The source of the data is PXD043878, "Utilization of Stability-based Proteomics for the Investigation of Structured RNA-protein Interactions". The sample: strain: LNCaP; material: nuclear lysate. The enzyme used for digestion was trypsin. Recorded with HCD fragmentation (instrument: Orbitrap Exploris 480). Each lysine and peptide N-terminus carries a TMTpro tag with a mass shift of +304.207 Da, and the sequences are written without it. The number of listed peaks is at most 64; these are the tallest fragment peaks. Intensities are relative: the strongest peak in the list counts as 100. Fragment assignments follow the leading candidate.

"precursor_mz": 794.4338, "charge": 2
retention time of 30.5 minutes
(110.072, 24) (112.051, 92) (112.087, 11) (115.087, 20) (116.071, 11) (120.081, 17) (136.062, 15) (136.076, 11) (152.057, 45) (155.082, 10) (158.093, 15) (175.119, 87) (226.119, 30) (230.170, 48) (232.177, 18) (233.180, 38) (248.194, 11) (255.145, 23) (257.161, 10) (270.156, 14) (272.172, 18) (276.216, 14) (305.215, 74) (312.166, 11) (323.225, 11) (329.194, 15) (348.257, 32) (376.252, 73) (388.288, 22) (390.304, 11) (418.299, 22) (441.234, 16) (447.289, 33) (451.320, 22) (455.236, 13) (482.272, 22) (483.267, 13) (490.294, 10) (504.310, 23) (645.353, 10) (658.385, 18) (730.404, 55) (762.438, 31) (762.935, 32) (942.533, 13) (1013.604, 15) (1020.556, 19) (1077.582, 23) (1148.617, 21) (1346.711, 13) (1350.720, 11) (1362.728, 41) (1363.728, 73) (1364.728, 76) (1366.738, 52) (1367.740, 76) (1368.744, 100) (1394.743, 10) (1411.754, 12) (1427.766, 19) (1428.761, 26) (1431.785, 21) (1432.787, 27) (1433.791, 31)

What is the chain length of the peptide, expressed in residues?
Length: 14 residues.

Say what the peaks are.
y1 175.119, y2 272.172, y3 329.194, b1 376.252, b2 447.289, b3 504.310, b5 658.385, b8 942.533, y1-NH3 158.093, y2-NH3 255.145, y3-NH3 312.166, y5-CH4SO 483.267, y11-CH4SO 1020.556, y12-CH4SO 1077.582, y13-CH4SO 1148.617, a1 348.257, p-CH4SO++ 762.438, immonium R-NH3 112.087, intact tag 305.215, p-CH4SO++ isotope 762.935

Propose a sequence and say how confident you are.
AAGPGLGNVAM[+15.9949]GPR [confident, 99%]

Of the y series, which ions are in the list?
y1, y2 and y3.

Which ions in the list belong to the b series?
b1, b2, b3, b5 and b8.

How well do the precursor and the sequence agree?
The error is +0.4 ppm, given a calculated m/z of 794.4335.

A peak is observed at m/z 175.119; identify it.
That's y1 at m/z 175.119, in other words the last residue (R), charge 1+.